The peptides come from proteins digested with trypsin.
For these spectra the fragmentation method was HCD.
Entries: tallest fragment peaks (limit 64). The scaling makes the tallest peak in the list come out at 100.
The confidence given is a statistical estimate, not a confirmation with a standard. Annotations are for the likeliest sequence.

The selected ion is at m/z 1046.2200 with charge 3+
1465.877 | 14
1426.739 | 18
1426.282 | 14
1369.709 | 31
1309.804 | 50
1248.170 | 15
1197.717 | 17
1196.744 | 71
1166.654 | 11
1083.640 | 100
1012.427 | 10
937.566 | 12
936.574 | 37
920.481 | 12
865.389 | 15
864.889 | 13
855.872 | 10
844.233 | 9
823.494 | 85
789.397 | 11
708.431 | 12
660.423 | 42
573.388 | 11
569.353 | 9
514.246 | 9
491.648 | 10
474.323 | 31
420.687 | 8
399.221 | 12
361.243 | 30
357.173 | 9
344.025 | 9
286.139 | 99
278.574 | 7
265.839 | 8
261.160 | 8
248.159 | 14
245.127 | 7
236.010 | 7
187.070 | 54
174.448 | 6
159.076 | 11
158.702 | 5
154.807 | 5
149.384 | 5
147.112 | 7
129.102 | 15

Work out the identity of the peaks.
147.112 -> y1 +K; 248.159 -> y2 +T; 361.243 -> y3 +L; 474.323 -> y4 +L; 573.388 -> y5 +V; 660.423 -> y6 +S; 823.494 -> y7 +Y; 936.574 -> y8 +L; 1083.640 -> y9 +F; 1196.744 -> y10 +L; 1309.804 -> y11 +L; 1465.877 -> y13 +GV; 1166.654 -> y20²⁺; 1248.170 -> y21²⁺ +Y; 1369.709 -> y23²⁺ +DQ; 187.070 -> b2 +DA; 286.139 -> b3 +V; 399.221 -> b4 +L; 514.246 -> b5 +D; 864.889 -> b15²⁺; 129.102 -> y1-H2O; 855.872 -> b15-H2O²⁺; 159.076 -> a2; 261.160 -> internal-LF; 357.173 -> internal-LDQ; 865.389 -> b15²⁺ M+1

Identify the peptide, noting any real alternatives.
DAVLDQYSM(ox)WGNKFGVLLFLYSVLLTK (confidence 99%)

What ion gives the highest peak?
Assignment for m/z 1083.640: y9, i.e. the last 9 residues (FLYSVLLTK), charge 1+.

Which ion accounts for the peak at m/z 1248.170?
At m/z 1248.170 the ion is y21²⁺, which denotes the last 21 residues (YSMWGNKFGVLLFLYSVLLTK), charge 2+.

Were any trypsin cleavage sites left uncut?
Yes: after K13 (1 in all).